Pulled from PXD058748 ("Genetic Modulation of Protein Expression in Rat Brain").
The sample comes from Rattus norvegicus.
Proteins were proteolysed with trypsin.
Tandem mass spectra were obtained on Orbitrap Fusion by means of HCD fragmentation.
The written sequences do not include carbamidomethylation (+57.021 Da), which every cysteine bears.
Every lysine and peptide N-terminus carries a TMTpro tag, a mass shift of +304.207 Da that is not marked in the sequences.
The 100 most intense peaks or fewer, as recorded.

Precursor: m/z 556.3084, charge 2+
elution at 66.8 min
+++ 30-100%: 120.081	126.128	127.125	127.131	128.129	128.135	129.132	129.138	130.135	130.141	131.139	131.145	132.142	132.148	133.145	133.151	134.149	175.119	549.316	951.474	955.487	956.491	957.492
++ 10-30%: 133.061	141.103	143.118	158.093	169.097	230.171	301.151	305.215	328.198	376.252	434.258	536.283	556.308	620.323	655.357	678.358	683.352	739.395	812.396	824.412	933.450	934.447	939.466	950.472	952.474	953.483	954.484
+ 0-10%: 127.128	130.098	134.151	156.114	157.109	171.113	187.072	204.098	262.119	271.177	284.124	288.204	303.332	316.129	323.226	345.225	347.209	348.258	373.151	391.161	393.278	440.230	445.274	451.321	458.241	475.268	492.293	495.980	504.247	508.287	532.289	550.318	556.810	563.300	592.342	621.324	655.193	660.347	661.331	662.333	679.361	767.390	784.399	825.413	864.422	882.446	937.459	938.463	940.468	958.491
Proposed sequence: EEGFGLR [99%]
Elemental formula: C43[13C]7H79N11[15N]2O15
Calculated monoisotopic mass: 1110.5994 Da
Bonds covered: 6 of 6
Protein: Actin-histidine N-methyltransferase (Setd3, G3V6U9)
Organism: Rattus norvegicus
Order taken from the database: none
What each peak is: y1+ +R at 175.119 | y2+ +L at 288.204 | y3+ +G at 345.225 | y4+ +F at 492.293 | y5+ +G at 549.316 | y6+ +E at 678.358 | b1+ +E at 434.258 | b2+ +E at 563.300 | b3+ +G at 620.323 | b4+ +F at 767.390 | b5+ +G at 824.412 | y1-H2O+ at 157.109 | y1-NH3+ at 158.093 | y2-NH3+ at 271.177 | y3-NH3+ at 328.198 | y4-NH3+ at 475.268 | y5-NH3+ at 532.289 | y6-H2O+ at 660.347 | y6-NH3+ at 661.331 | a4+ at 739.395 | p++ at 556.308 | internal GFG at 262.119 | internal EGFG at 391.161 | Imm-F at 120.081 | cleaved tag at 305.215 | reporter ion at 126.128 | reporter ion at 127.125 | reporter ion at 127.128 | reporter ion at 127.131 | reporter ion at 128.129 | reporter ion at 128.135 | reporter ion at 129.132 | reporter ion at 129.138 | reporter ion at 130.135 | reporter ion at 130.141 | reporter ion at 131.139 | reporter ion at 131.145 | reporter ion at 132.142 | reporter ion at 132.148 | reporter ion at 133.145 | reporter ion at 133.151 | reporter ion at 134.149 | reporter ion at 134.151 | y5+ isotope at 550.318 | p++ isotope at 556.810 | b3+ isotope at 621.324 | y6-NH3+ isotope at 662.333 | y6+ isotope at 679.361 | b5+ isotope at 825.413